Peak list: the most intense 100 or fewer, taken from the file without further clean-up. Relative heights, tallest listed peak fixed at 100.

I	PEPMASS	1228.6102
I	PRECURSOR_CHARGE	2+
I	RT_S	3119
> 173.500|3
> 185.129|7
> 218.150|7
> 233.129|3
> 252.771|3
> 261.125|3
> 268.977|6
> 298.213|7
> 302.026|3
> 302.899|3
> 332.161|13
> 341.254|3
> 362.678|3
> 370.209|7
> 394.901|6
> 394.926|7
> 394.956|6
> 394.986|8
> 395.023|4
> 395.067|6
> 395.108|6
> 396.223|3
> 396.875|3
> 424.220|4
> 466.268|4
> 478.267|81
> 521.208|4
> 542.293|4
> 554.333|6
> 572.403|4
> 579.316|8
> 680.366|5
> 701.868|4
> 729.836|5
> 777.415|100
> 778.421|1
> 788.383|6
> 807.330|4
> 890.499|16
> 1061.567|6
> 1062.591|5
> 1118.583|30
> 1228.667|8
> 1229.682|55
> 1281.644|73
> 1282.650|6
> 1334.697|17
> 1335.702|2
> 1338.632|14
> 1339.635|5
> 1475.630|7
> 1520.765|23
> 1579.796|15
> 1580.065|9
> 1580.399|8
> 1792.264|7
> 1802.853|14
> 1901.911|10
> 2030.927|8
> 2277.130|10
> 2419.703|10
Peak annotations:
- 218.150: y2 +AK
- 478.267: y4 +PY
- 579.316: y5 +T
- 680.366: y6 +T
- 777.415: y7 +P
- 890.499: y8 +L
- 1061.567: y10 +GN
- 1118.583: y11 +G
- 1281.644: y12 +Y
- 1338.632: b13
- 185.129: int IA
- 233.129: int PY-CO
- 261.125: int PY
- 332.161: int PYA
- 370.209: int IANA
- 778.421: y7 isotope
- 1282.650: y12 isotope
- 1339.635: b13 isotope
Likeliest peptide: TVIANATGC(cam)SSIYGGNLPTTPYAK (90%)
Modifications: carbamidomethylation on C9
Formula: C107H170N28O36S
Mass error: +0.2 ppm
Bonds covered: 9 of 23
Protein match: Pyruvate ferredoxin/flavodoxin oxidoreductase (TPE_0803, S6A867)
Location: 840-863
Precursor neutral mass: 2455.206 Da

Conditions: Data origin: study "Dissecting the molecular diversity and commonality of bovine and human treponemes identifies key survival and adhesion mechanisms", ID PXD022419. The sample: organism: Treponema phagedenis; material: cell pellet. Proteins were subjected to digestion with trypsin. Source instrument: Q Exactive.